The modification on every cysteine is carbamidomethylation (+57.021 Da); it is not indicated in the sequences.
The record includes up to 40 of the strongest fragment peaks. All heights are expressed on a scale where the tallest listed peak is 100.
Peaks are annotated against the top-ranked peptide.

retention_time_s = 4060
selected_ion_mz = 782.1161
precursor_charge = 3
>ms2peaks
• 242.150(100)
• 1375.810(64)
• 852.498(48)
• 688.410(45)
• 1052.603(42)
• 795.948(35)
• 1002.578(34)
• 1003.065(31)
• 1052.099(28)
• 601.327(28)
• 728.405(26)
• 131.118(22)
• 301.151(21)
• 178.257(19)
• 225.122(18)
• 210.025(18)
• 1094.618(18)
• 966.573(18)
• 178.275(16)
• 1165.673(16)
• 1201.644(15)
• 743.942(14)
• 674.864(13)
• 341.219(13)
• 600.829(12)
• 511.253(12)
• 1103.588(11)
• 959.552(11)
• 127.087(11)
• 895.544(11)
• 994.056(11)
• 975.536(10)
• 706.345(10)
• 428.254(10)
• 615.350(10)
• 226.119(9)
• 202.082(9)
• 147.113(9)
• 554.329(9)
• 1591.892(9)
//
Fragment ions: y1 = 147.113, y8 = 895.544, y9 = 966.573, y10 = 1094.618, y11 = 1165.673, y13 = 1375.810, y13(2+) = 688.410, y15(2+) = 795.948, y16(2+) = 852.498, y19(2+) = 1002.578, y20(2+) = 1052.099, b2 = 242.150, b3 = 341.219, b4 = 428.254, y19-NH3(2+) = 994.056, b2-NH3 = 225.122, internal SN = 202.082, internal QP = 226.119, internal VSN = 301.151, y20(2+) M+1 = 1052.603
Suggested sequence: LQVSNVLSQPLAQAAVKLEHAK (high)
Elemental formula: C104H178N30O31
Theoretical neutral mass: 2343.3274 Da
Bonds covered: 11 of 21
Protein match: Dolichyl-diphosphooligosaccharide--protein glycosyltransferase subunit 2 (Rpn2, Q9DBG6)
Location: 290-311
Taxon: Mus musculus
Residues whose order the peaks leave open: L1-Q2, N5-V6, S8-Q9, P10-L11, A15-A21

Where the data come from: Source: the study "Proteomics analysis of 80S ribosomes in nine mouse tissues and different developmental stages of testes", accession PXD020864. Species sampled: Mus musculus. Experimental condition: material: kidney; time: adult; extract: 80S ribosome (monosome) proteins. Digestion of the proteins employed trypsin. Setup: Orbitrap Fusion Lumos, HCD.